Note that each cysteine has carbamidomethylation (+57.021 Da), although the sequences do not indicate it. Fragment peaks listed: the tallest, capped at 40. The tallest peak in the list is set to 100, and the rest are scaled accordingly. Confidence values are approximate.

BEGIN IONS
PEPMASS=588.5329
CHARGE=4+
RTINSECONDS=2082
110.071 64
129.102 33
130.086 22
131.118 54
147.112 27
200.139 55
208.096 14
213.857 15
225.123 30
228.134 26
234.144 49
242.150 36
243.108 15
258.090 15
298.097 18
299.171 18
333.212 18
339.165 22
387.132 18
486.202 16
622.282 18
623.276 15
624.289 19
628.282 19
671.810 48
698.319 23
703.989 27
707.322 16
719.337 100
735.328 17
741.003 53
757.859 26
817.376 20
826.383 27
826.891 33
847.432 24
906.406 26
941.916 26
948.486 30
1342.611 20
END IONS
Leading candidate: IQNLACHTAPCHTKPCEVSK [very high]
Modified residues: only the fixed ones; Chemical formula: C97H159N31O31S3; Calculated monoisotopic mass: 2350.0980 Da; Backbone bonds with an ion: 14 of 19; Protein: site-specific DNA-methyltransferase (adenine-specific) (HCBAA847_2191, A0AAI8MQA0); Position in protein: 555-574; Protein's organism: Helicobacter cinaedi; Observed mass: 2350.102 Da; Order not shown by the fragments: I1-Q2, N3-L4, P10-H12, C16-E17
Peak identities: 110.071 = immonium H, 129.102 = y1-H2O, 130.086 = y1-NH3, 147.112 = y1, 200.139 = internal NL-CO, 225.123 = b2-NH3, 228.134 = internal NL, 234.144 = y2, 242.150 = b2, 243.108 = internal QN, 258.090 = internal PC, 298.097 = internal CH, 299.171 = internal NLA, 333.212 = y3, 339.165 = b3-NH3, 387.132 = internal PCE, 486.202 = internal PCEV, 622.282 = y5, 624.289 = internal PCHTK, 628.282 = y16(3+), 671.810 = y11(2+), 698.319 = y12-H2O(2+), 703.989 = y18(3+), 707.322 = y12(2+), 719.337 = y6, 757.859 = y13(2+), 817.376 = y14-H2O(2+), 826.383 = y14(2+), 826.891 = y14(2+) 13C, 847.432 = y7, 906.406 = y15(2+), 941.916 = y16(2+), 948.486 = y8, 1342.611 = y11

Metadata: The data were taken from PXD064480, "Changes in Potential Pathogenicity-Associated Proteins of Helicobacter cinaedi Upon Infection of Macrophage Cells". Taxon: Helicobacter cinaedi CCUG 18818 = ATCC BAA-847. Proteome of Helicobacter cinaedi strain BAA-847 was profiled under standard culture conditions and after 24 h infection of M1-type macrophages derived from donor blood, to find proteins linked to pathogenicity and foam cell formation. Bacterial cells lysed in SDS/urea, reduced with DTT, alkylated with iodoacetamide, trypsin digested, StageTip desalted; nanoLC on 50 cm C18 column, Q Exactive HF-X DDA top-15 HCD; Mascot and X! Tandem search. The sample: strain: ATCC BAA-847. The sample was digested using trypsin.